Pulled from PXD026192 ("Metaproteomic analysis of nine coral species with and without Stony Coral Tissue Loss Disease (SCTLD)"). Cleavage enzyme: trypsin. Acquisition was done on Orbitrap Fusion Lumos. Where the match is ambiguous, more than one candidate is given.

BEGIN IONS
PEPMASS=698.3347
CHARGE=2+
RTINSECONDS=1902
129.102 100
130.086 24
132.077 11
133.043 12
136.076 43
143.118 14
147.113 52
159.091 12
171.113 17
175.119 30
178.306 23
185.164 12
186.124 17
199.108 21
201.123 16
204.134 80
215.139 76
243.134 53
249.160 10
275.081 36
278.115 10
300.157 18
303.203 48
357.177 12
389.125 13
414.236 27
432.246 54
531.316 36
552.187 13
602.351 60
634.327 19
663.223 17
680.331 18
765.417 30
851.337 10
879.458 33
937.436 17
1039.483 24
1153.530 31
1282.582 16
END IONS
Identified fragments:
  147.113 y1 +K
  204.134 y2 +G
  303.203 y3 +V
  432.246 y4 +E
  531.316 y5 +V
  602.351 y6 +A
  765.417 y7 +Y
  879.458 y8 +N
  1039.483 y9 +C(+57.02)
  1153.530 y10 +N
  1282.582 y11 +E
  243.134 b2 +LE
  357.177 b3 +N
  129.102 y1-H2O
  130.086 y1-NH3
  186.124 y2-H2O
  414.236 y4-H2O
  215.139 a2
  143.118 int(AV-CO)
  171.113 int(AV)
  275.081 int(NC(+57.02))
  278.115 int(NY)
  300.157 int(AVE)
  389.125 int(NC(+57.02)N)
  552.187 int(NC(+57.02)NY)
  133.043 imm. C(cam)
  136.076 imm. Y
Best candidate: LENC(+57.02)NYAVEVGK [99%]
Modified residues: carbamidomethylation on C4
Molecular formula: C59H94N16O21S
Mass error: +3.5 ppm
Matched intensity: 81%
Bond coverage: 11 of 11
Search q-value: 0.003
Measured neutral mass: 1394.655 Da
Peptide ends: one end was not made by the enzyme
Residues the ladder does not order: none